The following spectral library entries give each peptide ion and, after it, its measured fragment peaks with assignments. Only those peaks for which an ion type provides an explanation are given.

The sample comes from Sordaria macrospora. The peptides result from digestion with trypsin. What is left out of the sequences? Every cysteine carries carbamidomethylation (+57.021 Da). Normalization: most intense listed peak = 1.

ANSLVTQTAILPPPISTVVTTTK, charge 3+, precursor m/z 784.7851
167.117; 0.02 internal PP-28
183.150; 0.05 internal LP-28
186.087; 0.04 b2
195.113; 0.04 internal PP
201.123; 0.02 internal SL
211.144; 0.03 internal LP
230.114; 0.02 internal TQ
248.160; 0.02 y2
255.108; 0.04 b3-18
273.119; 0.04 b3
286.175; 0.01 internal TAI
308.198; 0.02 internal LPP
349.208; 0.02 y3
368.193; 0.03 b4-18
386.203; 0.02 b4
405.250; 0.03 internal LPPP
414.235; 0.01 internal NSLV
450.255; 0.02 y4
485.272; 0.04 b5
523.808; 0.01 y10^2
549.327; 0.02 y5
648.389; 0.01 y6
749.436; 0.03 y7
797.419; 0.03 b8-18
798.403; 0.03 b8-17
815.431; 0.02 b8
836.477; 0.08 y8
868.457; 0.08 b9-18
869.444; 0.07 b9-17
886.460; 0.10 b9
949.554; 0.02 y9
981.533; 0.06 b10-18
999.547; 0.07 b10
1046.610; 0.31 y10
1112.618; 0.03 b11
1143.660; 0.63 y11
1222.713; 0.01 y12-18
1223.687; 0.01 y12-17
1240.717; 1.00 y12
1353.786; 0.02 y13
Estimated probability: 99%

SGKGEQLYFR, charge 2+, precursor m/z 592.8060
84.043; 0.06 imm. E-18
84.081; 0.31 imm. K-17
86.097; 0.18 imm. L/I
101.071; 0.04 imm. Q
102.056; 0.05 imm. E
120.081; 0.04 imm. F
136.076; 0.06 imm. Y
175.119; 0.11 y1
305.159; 0.02 y2-17
312.165; 0.03 b4-18
322.189; 0.07 y2
330.179; 0.06 b4
459.219; 0.05 b5
485.252; 0.12 y3
520.780; 0.22 y8^2
549.290; 0.08 y9^2
598.335; 0.12 y4
726.396; 0.21 y5
855.436; 0.15 y6
894.439; 0.03 y7-18
895.423; 0.03 y7-17
912.459; 1.00 y7
1040.544; 0.02 y8
Estimated probability: 99%

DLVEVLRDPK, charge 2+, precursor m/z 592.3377
84.081; 0.09 imm. K-17
86.097; 0.12 imm. L/I
101.108; 0.04 imm. K
129.102; 0.15 y1-18
130.086; 0.04 y1-17
147.113; 0.16 y1
201.123; 0.24 a2
226.155; 0.15 y2-18
227.138; 0.02 y2-17
229.118; 0.26 b2
244.165; 0.92 y2
328.186; 0.06 b3
457.229; 0.04 b4
484.286; 0.02 internal VLRD
515.297; 0.03 y4
628.377; 0.07 y5
727.445; 0.10 y6
825.485; 0.10 b7
838.477; 0.05 y7-18
856.488; 0.26 y7
940.507; 1.00 b8
955.562; 0.13 y8
Estimated probability: 99%